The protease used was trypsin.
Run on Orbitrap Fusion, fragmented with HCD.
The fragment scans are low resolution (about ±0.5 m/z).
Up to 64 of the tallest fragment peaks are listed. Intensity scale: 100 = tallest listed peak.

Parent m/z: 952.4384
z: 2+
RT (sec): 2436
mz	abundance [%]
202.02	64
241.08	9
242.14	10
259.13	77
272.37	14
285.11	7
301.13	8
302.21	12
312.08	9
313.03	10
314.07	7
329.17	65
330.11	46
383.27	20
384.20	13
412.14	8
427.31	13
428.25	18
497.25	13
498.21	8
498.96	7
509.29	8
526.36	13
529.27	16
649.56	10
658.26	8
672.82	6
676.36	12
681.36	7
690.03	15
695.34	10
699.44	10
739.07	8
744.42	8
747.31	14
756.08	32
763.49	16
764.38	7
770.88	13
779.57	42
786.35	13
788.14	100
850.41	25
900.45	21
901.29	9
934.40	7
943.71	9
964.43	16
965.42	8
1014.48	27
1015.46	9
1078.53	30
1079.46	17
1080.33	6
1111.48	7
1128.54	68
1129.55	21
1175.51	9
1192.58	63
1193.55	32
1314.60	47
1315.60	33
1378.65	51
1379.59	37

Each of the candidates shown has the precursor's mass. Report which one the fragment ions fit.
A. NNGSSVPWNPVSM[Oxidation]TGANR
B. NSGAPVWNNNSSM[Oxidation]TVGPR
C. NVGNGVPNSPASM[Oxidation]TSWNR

Answer: B
Matched b and y fragment ions: 0 for A, 19 for B and 0 for C.

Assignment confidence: 0.99
Ion assignments: 202.02 [b_2], 241.08 [b_3-H2O], 242.14 [b_3-NH3], 259.13 [b_3], 302.21 [a_4], 312.08 [b_4-H2O], 313.03 [b_4-NH3], 329.17 [y_3], 427.31 [b_5], 428.25 [y_4], 509.29 [b_6-NH3], 526.36 [b_6], 529.27 [y_5], 658.26 [y_6-H2O], 676.36 [y_6], 690.03 [y_12++], 695.34 [b_7-NH3], 763.49 [y_7], 764.38 [y_7 iso1], 788.14 [y_14++], 850.41 [y_8], 943.71 [precursor-H2O++], 964.43 [y_9], 965.42 [y_9 iso1], 1078.53 [y_10], 1079.46 [y_10 iso1], 1175.51 [y_11-NH3], 1192.58 [y_11], 1193.55 [y_11 iso1], 1378.65 [y_12], 1379.59 [y_12 iso1]